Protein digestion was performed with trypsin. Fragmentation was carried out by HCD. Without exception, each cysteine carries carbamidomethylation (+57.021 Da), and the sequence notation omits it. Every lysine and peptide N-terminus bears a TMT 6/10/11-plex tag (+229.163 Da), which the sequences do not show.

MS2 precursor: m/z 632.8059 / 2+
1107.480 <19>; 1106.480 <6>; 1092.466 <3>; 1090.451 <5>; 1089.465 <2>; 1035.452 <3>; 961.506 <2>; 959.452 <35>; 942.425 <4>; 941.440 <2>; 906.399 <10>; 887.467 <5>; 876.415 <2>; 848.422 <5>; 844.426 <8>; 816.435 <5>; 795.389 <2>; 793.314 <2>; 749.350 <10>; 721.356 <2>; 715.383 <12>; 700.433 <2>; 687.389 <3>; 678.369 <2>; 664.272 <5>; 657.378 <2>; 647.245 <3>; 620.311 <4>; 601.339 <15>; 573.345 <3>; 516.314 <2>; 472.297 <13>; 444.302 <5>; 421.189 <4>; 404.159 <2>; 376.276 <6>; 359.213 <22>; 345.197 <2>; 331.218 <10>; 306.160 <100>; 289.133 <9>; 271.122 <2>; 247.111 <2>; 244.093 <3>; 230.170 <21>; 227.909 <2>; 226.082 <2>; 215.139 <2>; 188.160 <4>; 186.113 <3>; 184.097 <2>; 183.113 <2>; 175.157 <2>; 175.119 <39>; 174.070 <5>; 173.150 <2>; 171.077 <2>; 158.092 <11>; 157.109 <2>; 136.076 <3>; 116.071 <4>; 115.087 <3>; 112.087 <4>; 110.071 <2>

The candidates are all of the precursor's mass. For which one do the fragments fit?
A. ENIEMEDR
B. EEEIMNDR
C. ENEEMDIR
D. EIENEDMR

D

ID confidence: 0.99
Fragment matches:
- 306.160: y2
- 175.119: y1
- 959.452: b6
- 359.213: b1
- 230.170: whole tag
- 601.339: b3
- 472.297: b2
- 715.383: b4
- 158.092: y1-NH3
- 331.218: a1
- 906.399: y7
- 289.133: y2-NH3
- 844.426: b5
- 664.272: y5
- 816.435: a5
- 444.302: a2
- 421.189: y3
- 112.087: immonium R-NH3
- 942.425: b6-NH3
- 244.093: internal EN
- 687.389: a4
- 573.345: a3
- 647.245: y5-NH3
- 157.109: y1-H2O
- 793.314: y6
- 404.159: y3-NH3
- 941.440: b6-H2O
- 226.082: internal EN-H2O